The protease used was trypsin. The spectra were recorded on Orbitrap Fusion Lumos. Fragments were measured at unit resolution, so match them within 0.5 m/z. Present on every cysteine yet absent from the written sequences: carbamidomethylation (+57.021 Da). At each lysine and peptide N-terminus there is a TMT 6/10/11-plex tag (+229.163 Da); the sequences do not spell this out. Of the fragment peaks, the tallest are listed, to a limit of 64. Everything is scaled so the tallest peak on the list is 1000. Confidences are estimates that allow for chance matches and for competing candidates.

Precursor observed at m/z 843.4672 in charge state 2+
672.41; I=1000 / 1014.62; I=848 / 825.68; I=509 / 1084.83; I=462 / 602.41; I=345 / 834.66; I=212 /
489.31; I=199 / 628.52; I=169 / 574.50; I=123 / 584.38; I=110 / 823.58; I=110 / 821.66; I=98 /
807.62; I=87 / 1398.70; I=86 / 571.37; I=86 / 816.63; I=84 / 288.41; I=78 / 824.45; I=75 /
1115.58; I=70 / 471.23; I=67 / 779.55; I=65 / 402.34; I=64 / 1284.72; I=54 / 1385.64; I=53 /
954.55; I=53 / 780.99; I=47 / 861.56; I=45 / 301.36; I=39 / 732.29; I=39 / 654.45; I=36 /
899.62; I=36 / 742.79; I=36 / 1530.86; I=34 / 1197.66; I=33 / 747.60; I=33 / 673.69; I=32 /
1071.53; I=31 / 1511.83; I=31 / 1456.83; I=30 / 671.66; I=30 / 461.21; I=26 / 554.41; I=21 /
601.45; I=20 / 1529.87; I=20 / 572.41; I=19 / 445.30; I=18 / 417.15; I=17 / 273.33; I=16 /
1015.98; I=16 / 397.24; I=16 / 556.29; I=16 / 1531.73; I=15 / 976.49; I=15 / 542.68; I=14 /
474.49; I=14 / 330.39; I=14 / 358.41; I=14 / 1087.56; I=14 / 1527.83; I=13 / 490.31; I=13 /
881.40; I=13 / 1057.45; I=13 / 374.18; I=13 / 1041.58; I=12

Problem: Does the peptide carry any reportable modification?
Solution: No, nothing to report.

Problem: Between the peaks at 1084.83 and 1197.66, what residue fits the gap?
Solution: Subtraction gives 112.83, which matches the residue mass of leucine or isoleucine (L/I) (113.08).

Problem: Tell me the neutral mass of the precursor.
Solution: 1684.920 Da, calculated as (m/z − 1.00728) × 2.

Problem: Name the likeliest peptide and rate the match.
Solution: {"ATSLPSLDTPGELR": "99%"}

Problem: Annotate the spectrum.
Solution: 288.41 (y2) | 571.37 (y5) | 672.41 (y6) | 1084.83 (y10) | 1197.66 (y11) | 1284.72 (y12) | 1385.64 (y13) | 301.36 (b1) | 402.34 (b2) | 489.31 (b3) | 602.41 (b4) | 899.62 (b7) | 1014.62 (b8) | 1115.58 (b9) | 1398.70 (b12) | 1511.83 (b13) | 554.41 (y5-NH3) | 654.45 (y6-H2O) | 471.23 (b3-H2O) | 584.38 (b4-H2O) | 461.21 (a3) | 574.50 (a4) | 834.66 (precursor-H2O 2+) | 490.31 (b3 M+1) | 572.41 (y5 M+1)

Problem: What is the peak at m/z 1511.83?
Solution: Ion b13 is the peak at m/z 1511.83: the first 13 residues (ATSLPSLDTPGEL), charge 1+.

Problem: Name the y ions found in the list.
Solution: y2, y5, y6, y10, y11, y12 and y13.

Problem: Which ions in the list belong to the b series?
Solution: b1, b2, b3, b4, b7, b8, b9, b12 and b13.

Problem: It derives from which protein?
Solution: Docking protein 3 (DOK3, Q7L591), residues 328 to 341.